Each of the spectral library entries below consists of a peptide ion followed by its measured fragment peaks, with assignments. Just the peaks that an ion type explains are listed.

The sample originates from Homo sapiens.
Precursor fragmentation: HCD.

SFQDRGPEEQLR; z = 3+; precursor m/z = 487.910
120.082[9] <imm. F>
175.120[4] <y1+>
207.114[49] <a2+>
235.108[5] <b2+>
244.094[2] <internal-QD>
288.205[1] <y2+>
400.194[1] <internal-QDR>
416.263[3] <y3+>
458.899[2] <y11+++>
484.256[1] <y8-NH3++>
492.767[13] <y8++>
541.276[2] <y9-H2O++>
541.773[2] <y9-NH3++>
545.308[5] <y4+>
550.281[23] <y9++>
605.305[15] <y10-H2O++>
605.800[29] <y10-NH3++>
614.310[100] <y10++>
657.326[1] <y5-NH3+>
674.354[2] <y5+>
687.845[8] <y11++>
771.404[2] <y6+>
828.425[4] <y7+>
Certainty: 99%

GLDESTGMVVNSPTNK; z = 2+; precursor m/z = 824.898
129.102[34] <y1-H2O+>
130.086[5] <y1-NH3+>
143.118[51] <a2+>
147.113[6] <y1+>
171.113[36] <b2+>
199.072[10] <internal-ES-H2O>
201.124[6] <internal-LD-CO>
216.098[29] <internal-TN>
217.082[25] <internal-ES>
229.119[6] <internal-LD>
245.077[47] <internal-DE>
261.156[20] <y2+>
286.140[60] <b3+>
301.151[7] <internal-VNS>
314.098[13] <internal-DES-H2O>
332.109[13] <internal-DES>
362.203[8] <y3+>
387.189[6] <a4+>
415.182[6] <b4+>
433.155[10] <internal-DEST>
441.246[17] <y4-H2O+>
442.229[16] <y4-NH3+>
444.225[12] <internal-MVVN>
459.255[100] <y4+>
528.277[8] <y5-H2O+>
529.261[8] <y5-NH3+>
546.288[49] <y5+>
643.305[13] <y6-NH3+>
660.331[55] <y6+>
742.369[7] <y7-NH3+>
759.399[64] <y7+>
841.433[5] <y8-NH3+>
858.467[46] <y8+>
989.507[18] <y9+>
1046.529[59] <y10+>
1147.577[30] <y11+>
1234.608[29] <y12+>
Certainty: 99%

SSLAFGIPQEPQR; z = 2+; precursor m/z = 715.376
120.081[2] <imm. F>
173.128[2] <internal-SL-CO>
175.119[4] <y1+>
183.112[2] <internal-SL-H2O>
201.123[5] <internal-SL>
226.118[4] <internal-PQ>
270.144[17] <b3-H2O+>
288.155[9] <b3+>
355.160[2] <internal-PQE>
359.192[3] <b4+>
377.694[10] <y6++>
383.204[3] <y3-NH3+>
389.221[2] <internal-LAFG>
400.230[9] <y3+>
545.271[4] <b6-H2O+>
658.358[3] <b7-H2O+>
737.365[4] <y6-NH3+>
754.382[100] <y6+>
924.494[26] <y8+>
1071.558[26] <y9+>
1142.590[8] <y10+>
Certainty: 98%

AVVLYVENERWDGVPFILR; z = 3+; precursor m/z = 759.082
102.055[9] <imm. E>
120.081[36] <imm. F>
136.076[32] <imm. Y>
143.118[62] <a2+>
159.092[16] <imm. W>
171.113[86] <b2+>
175.119[19] <y1+>
185.166[20] <internal-VL-CO>
213.160[10] <internal-VL>
217.133[4] <internal-PF-CO>
242.188[3] <a3+>
245.131[3] <internal-PF>
249.160[4] <internal-LY-CO>
270.181[64] <b3+>
277.156[3] <internal-LY>
323.205[4] <y5++>
383.266[10] <b4+>
401.285[3] <y3+>
548.359[3] <y4+>
629.857[5] <y10++>
645.407[33] <b6+>
751.397[19] <y12++>
801.497[33] <y7+>
815.918[16] <b14++>
856.454[4] <y14-H2O++>
865.459[41] <y14++>
916.515[3] <y8+>
938.477[6] <y15-NH3++>
946.987[100] <y15++>
1003.526[58] <y16++>
1053.065[30] <y17++>
1053.562[42] <y17++ iso1>
1102.600[4] <y9+>
Certainty: 99%